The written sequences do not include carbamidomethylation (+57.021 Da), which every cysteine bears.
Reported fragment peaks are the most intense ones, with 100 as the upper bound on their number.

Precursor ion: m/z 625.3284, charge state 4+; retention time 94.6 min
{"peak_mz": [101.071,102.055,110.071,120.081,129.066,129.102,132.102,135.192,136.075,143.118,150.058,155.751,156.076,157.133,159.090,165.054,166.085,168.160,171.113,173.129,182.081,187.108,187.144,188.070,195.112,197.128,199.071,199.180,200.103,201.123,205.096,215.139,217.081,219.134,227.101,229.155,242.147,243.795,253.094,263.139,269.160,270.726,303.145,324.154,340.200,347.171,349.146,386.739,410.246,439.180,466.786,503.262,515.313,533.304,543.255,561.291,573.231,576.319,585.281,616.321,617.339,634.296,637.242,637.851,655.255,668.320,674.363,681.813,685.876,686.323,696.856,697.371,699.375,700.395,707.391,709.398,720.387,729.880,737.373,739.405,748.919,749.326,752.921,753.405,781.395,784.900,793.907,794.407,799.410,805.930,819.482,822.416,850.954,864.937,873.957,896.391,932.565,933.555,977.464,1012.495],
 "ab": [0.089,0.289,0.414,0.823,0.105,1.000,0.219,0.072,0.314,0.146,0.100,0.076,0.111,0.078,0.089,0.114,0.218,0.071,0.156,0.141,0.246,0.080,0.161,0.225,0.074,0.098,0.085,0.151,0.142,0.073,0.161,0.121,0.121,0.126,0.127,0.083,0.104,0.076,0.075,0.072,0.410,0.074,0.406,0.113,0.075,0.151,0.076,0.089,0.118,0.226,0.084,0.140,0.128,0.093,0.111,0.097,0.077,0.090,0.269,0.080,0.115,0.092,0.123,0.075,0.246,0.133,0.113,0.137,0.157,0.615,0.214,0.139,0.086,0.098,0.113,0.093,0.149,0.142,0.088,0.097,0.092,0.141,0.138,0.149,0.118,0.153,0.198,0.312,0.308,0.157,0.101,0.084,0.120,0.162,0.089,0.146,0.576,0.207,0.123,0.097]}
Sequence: KLIQHAQIPPEDSEIITNMAHL
Posterior probability: 0.99
Also possible: none in contention
Elemental formula: C110H180N30O34S | Mass error: -6.2 ppm | Bond coverage: 11 of 21 | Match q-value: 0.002 | Protein's organism: Homo sapiens | Neutral mass: 2497.284 Da | Termini: one end was not made by the enzyme
Peak annotations: 101.071 (imm Q); 102.055 (imm E); 110.071 (imm H); 132.102 (y1); 269.160 (y2); 324.154 (internal PPE); 340.200 (y3); 410.246 (b7++); 439.180 (internal PPED); 466.786 (b8++); 515.313 (b9++); 585.281 (y5); 655.255 (internal PPEDSE); 668.320 (y6-H2O); 685.876 (b12++); 686.323 (y6); 781.395 (y7-H2O); 784.900 (b14-H2O++); 793.907 (b14++); 794.407 (b14++ 13C); 799.410 (y7); 819.482 (b7); 932.565 (b8)

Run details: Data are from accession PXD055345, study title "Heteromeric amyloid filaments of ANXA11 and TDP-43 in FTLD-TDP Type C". Species of origin: Homo sapiens. Recorded for this sample: material: prefrontal cortex, sarkosyl-insoluble filament extract; clinical group: FTLD-TDP type C; extract: sarkosyl-insoluble, chymotrypsin digest; fraction: 5. Digestion of the proteins employed chymotrypsin. Fragmentation: HCD; instrument: Q Exactive Plus.